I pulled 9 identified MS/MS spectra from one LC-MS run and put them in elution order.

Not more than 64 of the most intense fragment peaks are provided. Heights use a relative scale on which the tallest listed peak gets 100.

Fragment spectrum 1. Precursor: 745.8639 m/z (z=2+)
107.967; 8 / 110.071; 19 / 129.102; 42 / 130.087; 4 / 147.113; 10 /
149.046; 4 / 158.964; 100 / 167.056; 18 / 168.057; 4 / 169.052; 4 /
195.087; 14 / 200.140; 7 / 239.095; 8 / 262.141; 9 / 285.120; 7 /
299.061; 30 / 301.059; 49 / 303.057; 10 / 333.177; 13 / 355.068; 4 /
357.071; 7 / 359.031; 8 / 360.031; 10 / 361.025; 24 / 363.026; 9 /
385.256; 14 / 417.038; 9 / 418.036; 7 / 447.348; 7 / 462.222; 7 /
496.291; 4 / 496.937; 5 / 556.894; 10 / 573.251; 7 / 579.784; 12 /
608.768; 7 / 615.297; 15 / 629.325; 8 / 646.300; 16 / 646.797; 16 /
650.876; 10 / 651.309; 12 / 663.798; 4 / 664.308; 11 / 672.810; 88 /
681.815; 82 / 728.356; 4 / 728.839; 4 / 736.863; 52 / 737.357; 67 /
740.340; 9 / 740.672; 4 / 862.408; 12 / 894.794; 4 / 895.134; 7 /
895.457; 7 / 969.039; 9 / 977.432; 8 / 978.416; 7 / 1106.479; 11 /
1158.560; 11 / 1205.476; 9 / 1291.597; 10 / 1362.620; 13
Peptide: KAGKEDIQHEADK with a sodium ion in place of a proton (+21.982 Da) (unlocalised)
How sure: 90%
Ions assigned: 147.113 -> y1; 262.141 -> y2; 333.177 -> y3; 862.408 -> y7; 977.432 -> y8; 1106.479 -> y9; 1291.597 -> y11; 646.300 -> y11++; 1362.620 -> y12; 681.815 -> y12++; 200.140 -> b2; 385.256 -> b4; 629.325 -> b6; 1158.560 -> b10; 579.784 -> b10++; 615.297 -> b11++; 672.810 -> b12++; 129.102 -> y1-H2O; 130.087 -> y1-NH3; 496.291 -> b5-H2O; 663.798 -> b12-H2O++; 664.308 -> b12-NH3++; 736.863 -> precursor-H2O++; 737.357 -> precursor-NH3++; 110.071 -> imm. H; 646.797 -> y11++ isotope

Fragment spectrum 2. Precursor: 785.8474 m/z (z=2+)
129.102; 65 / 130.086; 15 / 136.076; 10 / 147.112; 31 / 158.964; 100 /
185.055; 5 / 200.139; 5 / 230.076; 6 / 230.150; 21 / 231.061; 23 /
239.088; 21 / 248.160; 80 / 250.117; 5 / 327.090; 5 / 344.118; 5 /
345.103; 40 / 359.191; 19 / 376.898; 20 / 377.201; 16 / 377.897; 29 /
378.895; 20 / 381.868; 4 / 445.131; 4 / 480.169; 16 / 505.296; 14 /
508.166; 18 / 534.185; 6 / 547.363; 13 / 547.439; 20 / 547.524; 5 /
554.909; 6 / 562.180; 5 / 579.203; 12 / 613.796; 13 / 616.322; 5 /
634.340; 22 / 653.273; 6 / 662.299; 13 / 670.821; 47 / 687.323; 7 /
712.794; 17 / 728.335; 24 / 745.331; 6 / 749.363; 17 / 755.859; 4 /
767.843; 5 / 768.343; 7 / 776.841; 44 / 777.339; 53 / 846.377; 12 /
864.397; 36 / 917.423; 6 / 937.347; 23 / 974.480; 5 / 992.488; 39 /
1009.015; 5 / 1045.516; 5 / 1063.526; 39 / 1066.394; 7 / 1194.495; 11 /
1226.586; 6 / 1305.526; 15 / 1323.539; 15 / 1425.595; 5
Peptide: DN(deam)NYAKDDEKETK
How sure: 98%
Monoisotopic mass: 1569.6795 Da
Ions assigned: 147.112 -> y1; 248.160 -> y2; 377.201 -> y3; 505.296 -> y4; 634.340 -> y5; 749.363 -> y6; 864.397 -> y7; 992.488 -> y8; 1063.526 -> y9; 1226.586 -> y10; 613.796 -> y10++; 670.821 -> y11++; 728.335 -> y12++; 231.061 -> b2; 345.103 -> b3; 508.166 -> b4; 579.203 -> b5; 937.347 -> b8; 1066.394 -> b9; 1194.495 -> b10; 1323.539 -> b11; 712.794 -> b12++; 129.102 -> y1-H2O; 130.086 -> y1-NH3; 230.150 -> y2-H2O; 359.191 -> y3-H2O; 616.322 -> y5-H2O; 846.377 -> y7-H2O; 974.480 -> y8-H2O; 1045.516 -> y9-H2O; 662.299 -> y11-NH3++; 327.090 -> b3-H2O; 562.180 -> b5-NH3; 1305.526 -> b11-H2O; 480.169 -> a4; 776.841 -> precursor-H2O++; 777.339 -> precursor-NH3++; 200.139 -> int. AK; 230.076 -> int. N(deam)N; 136.076 -> imm. Y

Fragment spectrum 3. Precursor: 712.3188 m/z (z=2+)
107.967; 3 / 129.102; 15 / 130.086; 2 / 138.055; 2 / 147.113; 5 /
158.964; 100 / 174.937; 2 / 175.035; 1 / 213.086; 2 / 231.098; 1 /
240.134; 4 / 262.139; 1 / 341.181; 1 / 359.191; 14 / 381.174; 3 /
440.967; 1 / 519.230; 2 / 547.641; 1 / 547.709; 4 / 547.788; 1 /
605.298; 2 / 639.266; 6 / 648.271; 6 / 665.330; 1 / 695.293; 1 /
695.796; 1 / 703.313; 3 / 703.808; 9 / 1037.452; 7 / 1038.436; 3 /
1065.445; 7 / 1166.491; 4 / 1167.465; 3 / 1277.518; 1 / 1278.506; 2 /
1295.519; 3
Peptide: KEEENENGIPDK with a sodium ion in place of a proton (+21.982 Da) (unlocalised)
How sure: 90%
Ions assigned: 147.113 -> y1; 262.139 -> y2; 359.191 -> y3; 1037.452 -> y9; 519.230 -> y9++; 1166.491 -> y10; 648.271 -> y11++; 1065.445 -> b9; 1277.518 -> b11; 639.266 -> b11++; 129.102 -> y1-H2O; 130.086 -> y1-NH3; 341.181 -> y3-H2O; 1278.506 -> y11-NH3; 240.134 -> b2-H2O; 703.313 -> precursor-H2O++; 703.808 -> precursor-NH3++

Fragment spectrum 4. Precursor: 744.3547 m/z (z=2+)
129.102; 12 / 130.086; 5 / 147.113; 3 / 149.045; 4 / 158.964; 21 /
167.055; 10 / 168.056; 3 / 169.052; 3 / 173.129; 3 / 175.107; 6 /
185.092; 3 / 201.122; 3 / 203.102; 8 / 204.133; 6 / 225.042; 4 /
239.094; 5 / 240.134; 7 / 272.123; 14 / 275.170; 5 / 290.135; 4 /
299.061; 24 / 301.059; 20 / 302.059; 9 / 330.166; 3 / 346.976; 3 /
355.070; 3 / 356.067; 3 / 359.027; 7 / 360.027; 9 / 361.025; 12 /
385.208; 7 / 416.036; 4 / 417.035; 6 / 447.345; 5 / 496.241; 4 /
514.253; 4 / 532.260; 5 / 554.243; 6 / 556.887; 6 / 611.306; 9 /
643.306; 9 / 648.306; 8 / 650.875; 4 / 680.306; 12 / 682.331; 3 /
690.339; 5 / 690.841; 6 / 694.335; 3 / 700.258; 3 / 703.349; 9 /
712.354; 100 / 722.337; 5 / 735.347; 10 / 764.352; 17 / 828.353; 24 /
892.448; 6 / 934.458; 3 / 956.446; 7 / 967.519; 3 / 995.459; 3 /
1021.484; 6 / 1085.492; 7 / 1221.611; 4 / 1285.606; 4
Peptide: TTSLEKPSEAM(ox)AGK + a sodium ion in place of a proton (+21.982 Da) (site open)
How sure: 90%
Ions assigned: 147.113 -> y1; 204.133 -> y2; 275.170 -> y3; 934.458 -> y9; 1085.492 -> y10; 1285.606 -> y12; 643.306 -> y12++; 203.102 -> b2; 290.135 -> b3; 554.243 -> b5; 682.331 -> b6; 995.459 -> b9; 129.102 -> y1-H2O; 130.086 -> y1-NH3; 1021.484 -> y10-CH4SO; 1221.611 -> y12-CH4SO; 611.306 -> y12-CH4SO++; 185.092 -> b2-H2O; 272.123 -> b3-H2O; 385.208 -> b4-H2O; 175.107 -> a2; 712.354 -> precursor-CH4SO++; 735.347 -> precursor-H2O++

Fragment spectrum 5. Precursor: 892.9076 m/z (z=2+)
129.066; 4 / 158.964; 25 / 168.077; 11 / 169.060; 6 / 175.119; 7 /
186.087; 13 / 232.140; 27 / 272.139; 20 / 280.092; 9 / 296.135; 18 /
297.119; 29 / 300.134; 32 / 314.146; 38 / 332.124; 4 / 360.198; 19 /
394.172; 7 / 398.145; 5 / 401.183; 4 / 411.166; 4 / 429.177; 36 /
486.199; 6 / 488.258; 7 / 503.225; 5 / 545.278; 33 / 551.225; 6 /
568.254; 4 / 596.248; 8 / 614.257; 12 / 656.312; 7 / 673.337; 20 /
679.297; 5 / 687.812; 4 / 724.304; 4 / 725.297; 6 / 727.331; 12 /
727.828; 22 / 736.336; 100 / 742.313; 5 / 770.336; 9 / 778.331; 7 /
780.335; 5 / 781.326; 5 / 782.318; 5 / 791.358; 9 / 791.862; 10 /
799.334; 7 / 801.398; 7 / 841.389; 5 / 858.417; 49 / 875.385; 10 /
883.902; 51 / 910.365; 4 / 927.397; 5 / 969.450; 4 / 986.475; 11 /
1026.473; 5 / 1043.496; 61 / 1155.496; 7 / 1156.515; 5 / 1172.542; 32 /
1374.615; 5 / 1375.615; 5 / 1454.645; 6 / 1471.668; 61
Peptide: QGQPW(ox)EGQGQQGQQGR
How sure: 90%
Monoisotopic mass: 1783.7986 Da
Ions assigned: 175.119 -> y1; 232.140 -> y2; 360.198 -> y3; 488.258 -> y4; 545.278 -> y5; 673.337 -> y6; 801.398 -> y7; 858.417 -> y8; 986.475 -> y9; 1043.496 -> y10; 1172.542 -> y11; 1374.615 -> y12; 687.812 -> y12++; 1471.668 -> y13; 736.336 -> y13++; 186.087 -> b2; 314.146 -> b3; 742.313 -> b6; 799.334 -> b7; 927.397 -> b8; 656.312 -> y6-NH3; 841.389 -> y8-NH3; 969.450 -> y9-NH3; 1026.473 -> y10-NH3; 679.297 -> y12-NH3++; 1454.645 -> y13-NH3; 727.331 -> y13-H2O++; 727.828 -> y13-NH3++; 791.358 -> y14-H2O++; 168.077 -> b2-H2O; 169.060 -> b2-NH3; 296.135 -> b3-H2O; 297.119 -> b3-NH3; 394.172 -> b4-NH3; 596.248 -> b5-NH3; 724.304 -> b6-H2O; 781.326 -> b7-H2O; 910.365 -> b8-NH3; 883.902 -> precursor-H2O++; 272.139 -> int. PW(ox)-CO; 300.134 -> int. PW(ox); 332.124 -> int. W(ox)E; 411.166 -> int. PW(ox)E-H2O; 429.177 -> int. PW(ox)E; 486.199 -> int. PW(ox)EG; 614.257 -> int. PW(ox)EGQ; 791.862 -> y14-H2O++ isotope; 1375.615 -> y12 isotope

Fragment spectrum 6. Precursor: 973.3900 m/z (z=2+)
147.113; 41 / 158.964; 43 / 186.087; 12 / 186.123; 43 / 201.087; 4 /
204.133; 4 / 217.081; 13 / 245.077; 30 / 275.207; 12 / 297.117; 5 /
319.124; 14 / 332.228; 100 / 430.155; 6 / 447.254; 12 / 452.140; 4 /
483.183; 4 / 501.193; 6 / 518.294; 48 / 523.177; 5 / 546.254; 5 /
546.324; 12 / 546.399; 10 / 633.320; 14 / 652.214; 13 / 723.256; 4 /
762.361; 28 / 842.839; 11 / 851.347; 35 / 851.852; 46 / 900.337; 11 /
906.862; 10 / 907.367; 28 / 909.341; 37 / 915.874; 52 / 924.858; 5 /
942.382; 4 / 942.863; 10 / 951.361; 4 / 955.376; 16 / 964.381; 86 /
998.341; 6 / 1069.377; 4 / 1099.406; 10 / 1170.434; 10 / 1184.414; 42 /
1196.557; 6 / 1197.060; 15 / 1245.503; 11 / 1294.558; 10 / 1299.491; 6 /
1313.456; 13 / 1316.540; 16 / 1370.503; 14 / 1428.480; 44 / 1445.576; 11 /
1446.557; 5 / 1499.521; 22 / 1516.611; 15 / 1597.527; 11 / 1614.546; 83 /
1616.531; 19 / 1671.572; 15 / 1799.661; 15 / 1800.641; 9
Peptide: DEGQAEATNMDEDADGKK and a sodium ion in place of a proton (+21.982 Da), position not fixed by the fragments
How sure: 90%
Ions assigned: 147.113 -> y1; 275.207 -> y2; 332.228 -> y3; 447.254 -> y4; 518.294 -> y5; 633.320 -> y6; 762.361 -> y7; 1294.558 -> y12; 1445.576 -> y13; 1516.611 -> y14; 851.347 -> y16++; 915.874 -> y17++; 245.077 -> b2; 430.155 -> b4; 501.193 -> b5; 652.214 -> b6; 723.256 -> b7; 1069.377 -> b10; 1184.414 -> b11; 1313.456 -> b12; 1428.480 -> b13; 1499.521 -> b14; 1614.546 -> b15; 1671.572 -> b16; 1799.661 -> b17; 900.337 -> b17++; 842.839 -> y16-NH3++; 906.862 -> y17-H2O++; 907.367 -> y17-NH3++; 483.183 -> b5-H2O; 1597.527 -> b15-NH3; 217.081 -> a2; 964.381 -> precursor-H2O++; 186.087 -> int. GQ; 186.123 -> int. GK; 851.852 -> y16++ isotope

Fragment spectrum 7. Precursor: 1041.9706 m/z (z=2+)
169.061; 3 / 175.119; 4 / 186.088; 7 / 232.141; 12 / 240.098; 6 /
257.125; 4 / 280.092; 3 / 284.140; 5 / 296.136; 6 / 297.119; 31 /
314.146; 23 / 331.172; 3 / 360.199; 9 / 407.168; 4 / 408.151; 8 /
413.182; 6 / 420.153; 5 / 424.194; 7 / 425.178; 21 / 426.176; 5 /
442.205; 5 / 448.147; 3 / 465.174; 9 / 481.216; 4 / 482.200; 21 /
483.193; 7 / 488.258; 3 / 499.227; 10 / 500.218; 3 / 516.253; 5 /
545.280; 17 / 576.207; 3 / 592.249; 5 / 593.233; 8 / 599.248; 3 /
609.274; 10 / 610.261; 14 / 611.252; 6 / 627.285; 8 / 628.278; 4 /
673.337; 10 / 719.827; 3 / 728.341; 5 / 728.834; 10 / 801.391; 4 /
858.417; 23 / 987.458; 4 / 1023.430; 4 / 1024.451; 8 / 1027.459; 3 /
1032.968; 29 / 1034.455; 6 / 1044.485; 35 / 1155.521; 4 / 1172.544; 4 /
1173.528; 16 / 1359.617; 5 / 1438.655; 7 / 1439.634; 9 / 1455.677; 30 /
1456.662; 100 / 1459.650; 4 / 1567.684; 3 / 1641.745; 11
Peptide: QGQQGQPWEGQ(deam)GQQGQQGR
How sure: 99%
Monoisotopic mass: 2081.9263 Da
Ions assigned: 175.119 -> y1; 232.141 -> y2; 360.199 -> y3; 488.258 -> y4; 545.280 -> y5; 673.337 -> y6; 801.391 -> y7; 858.417 -> y8; 987.458 -> y9; 1044.485 -> y10; 1173.528 -> y11; 1359.617 -> y12; 1456.662 -> y13; 728.834 -> y13++; 1641.745 -> y15; 186.088 -> b2; 314.146 -> b3; 442.205 -> b4; 499.227 -> b5; 627.285 -> b6; 1027.459 -> y10-NH3; 1155.521 -> y11-H2O; 1438.655 -> y13-H2O; 1439.634 -> y13-NH3; 719.827 -> y13-H2O++; 1567.684 -> y14-NH3; 169.061 -> b2-NH3; 296.136 -> b3-H2O; 297.119 -> b3-NH3; 424.194 -> b4-H2O; 425.178 -> b4-NH3; 481.216 -> b5-H2O; 482.200 -> b5-NH3; 609.274 -> b6-H2O; 610.261 -> b6-NH3; 1032.968 -> precursor-H2O++; 257.125 -> int. QQ; 284.140 -> int. PW; 413.182 -> int. PWE; 599.248 -> int. PWEGQ(deam)

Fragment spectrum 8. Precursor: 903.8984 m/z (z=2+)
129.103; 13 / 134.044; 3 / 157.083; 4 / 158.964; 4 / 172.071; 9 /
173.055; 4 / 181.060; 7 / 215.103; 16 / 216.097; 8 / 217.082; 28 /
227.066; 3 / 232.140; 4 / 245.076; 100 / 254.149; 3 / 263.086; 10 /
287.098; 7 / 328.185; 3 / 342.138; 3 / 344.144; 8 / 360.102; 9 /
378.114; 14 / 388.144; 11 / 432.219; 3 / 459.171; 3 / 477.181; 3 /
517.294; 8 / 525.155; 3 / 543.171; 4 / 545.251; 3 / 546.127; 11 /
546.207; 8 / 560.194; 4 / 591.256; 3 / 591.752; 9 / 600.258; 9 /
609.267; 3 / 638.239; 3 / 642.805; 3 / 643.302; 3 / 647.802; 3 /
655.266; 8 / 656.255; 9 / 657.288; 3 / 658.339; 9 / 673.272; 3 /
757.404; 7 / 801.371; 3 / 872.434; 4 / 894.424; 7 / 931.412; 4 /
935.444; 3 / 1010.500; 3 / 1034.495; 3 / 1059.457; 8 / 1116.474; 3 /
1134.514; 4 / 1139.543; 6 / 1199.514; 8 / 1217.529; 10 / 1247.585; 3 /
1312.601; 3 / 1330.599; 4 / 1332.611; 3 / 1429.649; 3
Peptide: DGNTGDIKEEGTLVDED
How sure: 99%
Monoisotopic mass: 1805.7803 Da
Ions assigned: 134.044 -> y1; 263.086 -> y2; 378.114 -> y3; 477.181 -> y4; 1134.514 -> y10; 1247.585 -> y11; 173.055 -> b2; 287.098 -> b3; 388.144 -> b4; 560.194 -> b6; 673.272 -> b7; 801.371 -> b8; 1059.457 -> b10; 1116.474 -> b11; 1217.529 -> b12; 609.267 -> b12++; 1330.599 -> b13; 245.076 -> y2-H2O; 360.102 -> y3-H2O; 459.171 -> y4-H2O; 543.171 -> b6-NH3; 655.266 -> b7-H2O; 656.255 -> b7-NH3; 1199.514 -> b12-H2O; 600.258 -> b12-H2O++; 1312.601 -> b13-H2O; 657.288 -> b13-NH3++; 172.071 -> int. GN; 215.103 -> int. VD; 216.097 -> int. NT; 328.185 -> int. LVD; 344.144 -> int. VDE

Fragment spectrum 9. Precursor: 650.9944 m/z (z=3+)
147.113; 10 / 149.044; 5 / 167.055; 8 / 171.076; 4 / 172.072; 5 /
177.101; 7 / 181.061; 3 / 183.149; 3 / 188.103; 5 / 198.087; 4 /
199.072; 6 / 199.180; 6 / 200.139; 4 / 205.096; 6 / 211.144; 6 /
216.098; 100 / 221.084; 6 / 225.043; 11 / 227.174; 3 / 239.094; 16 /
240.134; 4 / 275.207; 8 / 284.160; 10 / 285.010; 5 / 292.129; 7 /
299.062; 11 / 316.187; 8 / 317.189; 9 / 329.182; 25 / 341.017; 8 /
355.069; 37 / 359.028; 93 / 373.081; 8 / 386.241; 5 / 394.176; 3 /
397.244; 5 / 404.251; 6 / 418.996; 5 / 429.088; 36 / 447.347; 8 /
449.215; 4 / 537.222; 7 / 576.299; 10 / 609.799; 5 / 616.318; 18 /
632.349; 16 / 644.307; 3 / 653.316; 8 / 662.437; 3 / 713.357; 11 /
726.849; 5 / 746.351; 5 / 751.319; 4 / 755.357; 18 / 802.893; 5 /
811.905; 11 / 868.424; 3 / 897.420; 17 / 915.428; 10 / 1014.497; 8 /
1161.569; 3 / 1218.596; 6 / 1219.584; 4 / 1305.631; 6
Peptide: TNILGFSGFVW(ox)HGDEKK
How sure: 90%
Monoisotopic mass: 1949.9636 Da
Ions assigned: 147.113 -> y1; 275.207 -> y2; 404.251 -> y3; 576.299 -> y5; 713.357 -> y6; 915.428 -> y7; 1014.497 -> y8; 1161.569 -> y9; 1218.596 -> y10; 609.799 -> y10++; 1305.631 -> y11; 653.316 -> y11++; 726.849 -> y12++; 755.357 -> y13++; 811.905 -> y14++; 216.098 -> b2; 329.182 -> b3; 386.241 -> y3-H2O; 897.420 -> y7-H2O; 449.215 -> y7-H2O++; 644.307 -> y11-H2O++; 746.351 -> y13-H2O++; 802.893 -> y14-H2O++; 198.087 -> b2-H2O; 199.072 -> b2-NH3; 188.103 -> a2; 177.101 -> int. GF-CO; 199.180 -> int. IL-CO; 205.096 -> int. GF; 227.174 -> int. IL; 292.129 -> int. GFS

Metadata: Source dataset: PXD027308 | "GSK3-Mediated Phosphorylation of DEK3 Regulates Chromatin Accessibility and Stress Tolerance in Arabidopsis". Sample from Arabidopsis thaliana. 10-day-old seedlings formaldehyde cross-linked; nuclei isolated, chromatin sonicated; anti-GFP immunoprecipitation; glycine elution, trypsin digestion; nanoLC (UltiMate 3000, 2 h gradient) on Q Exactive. Experimental condition: material: seedling nuclei; time: 10 days old; genotype: DEK3 T313D-GFP (phospho-mimic); treatment: GFP immunoprecipitation; extract: anti-GFP pull-down of cross-linked nuclear extract. Peptides were produced with trypsin as the protease. Note that the data were acquired on Q Exactive with HCD fragmentation.